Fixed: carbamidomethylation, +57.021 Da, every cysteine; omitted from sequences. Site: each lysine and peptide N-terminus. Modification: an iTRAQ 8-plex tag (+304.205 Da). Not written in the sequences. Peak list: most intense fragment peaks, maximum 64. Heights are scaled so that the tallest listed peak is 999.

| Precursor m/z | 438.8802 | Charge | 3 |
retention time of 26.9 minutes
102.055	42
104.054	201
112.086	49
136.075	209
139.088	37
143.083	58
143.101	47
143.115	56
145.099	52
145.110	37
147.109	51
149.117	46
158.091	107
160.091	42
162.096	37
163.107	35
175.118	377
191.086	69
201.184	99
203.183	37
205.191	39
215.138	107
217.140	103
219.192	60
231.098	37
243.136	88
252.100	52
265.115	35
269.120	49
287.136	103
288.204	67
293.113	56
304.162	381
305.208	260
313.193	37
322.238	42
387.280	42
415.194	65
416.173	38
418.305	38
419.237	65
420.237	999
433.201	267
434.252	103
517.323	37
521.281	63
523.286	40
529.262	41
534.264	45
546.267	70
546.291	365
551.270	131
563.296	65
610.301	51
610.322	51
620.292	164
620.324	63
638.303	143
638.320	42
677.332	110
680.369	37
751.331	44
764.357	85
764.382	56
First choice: DMSMLEER
Match confidence: confident, 99%
Other candidates: none
Precursor mass error: -5.7 ppm
Backbone bonds with an ion: 7 of 7
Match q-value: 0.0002
Neutral mass: 1313.619 Da
Annotated peaks: 102.055: imm E, 104.054: imm M, 112.086: imm R-NH3, 158.091: y1-NH3, 175.118: y1, 287.136: y2-NH3, 304.162: y2, 415.194: y3-H2O, 416.173: y3-NH3, 420.237: b1, 433.201: y3, 523.286: a2, 529.262: y4-NH3, 546.291: y4, 551.270: b2, 610.322: a3, 620.292: b3-H2O, 638.320: b3, 677.332: y5, 751.331: b4-H2O, 764.357: y6

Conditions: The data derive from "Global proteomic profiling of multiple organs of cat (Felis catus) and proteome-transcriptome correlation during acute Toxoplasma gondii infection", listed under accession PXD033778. Species sampled: Felis catus. Conditions of this sample: time: 7 days post-infection. Enzymatic digestion was performed using trypsin. Measured on TripleTOF 5600.